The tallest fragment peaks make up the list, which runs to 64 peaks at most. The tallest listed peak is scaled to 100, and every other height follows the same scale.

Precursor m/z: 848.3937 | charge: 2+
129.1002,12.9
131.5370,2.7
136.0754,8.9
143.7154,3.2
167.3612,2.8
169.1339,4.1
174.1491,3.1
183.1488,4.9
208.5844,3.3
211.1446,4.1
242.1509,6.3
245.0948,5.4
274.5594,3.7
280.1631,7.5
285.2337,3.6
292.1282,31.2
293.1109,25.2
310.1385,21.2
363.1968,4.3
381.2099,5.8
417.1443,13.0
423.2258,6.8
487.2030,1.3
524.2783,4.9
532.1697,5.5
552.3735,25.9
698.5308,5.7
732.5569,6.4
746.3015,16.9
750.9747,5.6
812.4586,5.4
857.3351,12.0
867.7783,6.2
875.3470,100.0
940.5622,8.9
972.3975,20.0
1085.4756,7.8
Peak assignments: 310.14 is y2, 423.23 is y3, 524.28 is y4, 417.14 is b4, 532.17 is b5, 746.30 is b7, 875.35 is b8, 972.40 is b9, 1085.48 is b10, 292.13 is y2-H2O, 293.11 is y2-NH3, 857.34 is b8-H2O, 183.15 is internal-PL-CO, 211.14 is internal-PL, 242.15 is internal-IQ, 245.09 is internal-PM(ox), 136.08 is immonium Y
First choice: DPM(ox)GDTLEPLSTIQY
ID confidence: 99%
Mods: oxidation on M3; Precursor mass error: +1.1 ppm; Cleavages seen: 9 of 14; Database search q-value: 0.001; Protein match: Transient receptor potential cation channel subfamily M member 2 (TRPM2, O94759); Position in protein: 1287-1301; Species: Homo sapiens; Order taken from the database: D1-G4, T6-L7, Q14-Y15

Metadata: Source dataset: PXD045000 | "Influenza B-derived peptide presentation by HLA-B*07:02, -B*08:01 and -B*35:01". Organism(s): Homo sapiens. Sample details: strain: C1R.B*07:02; material: B-lymphoblastoid cells; genotype: transfected with HLA-B*07:02; treatment: uninfected; extract: HLA class I peptides immunopurified with W6/32 antibody; fraction: pool 6. The experiment did not involve protease digestion of the sample. Instrument used: Q Exactive.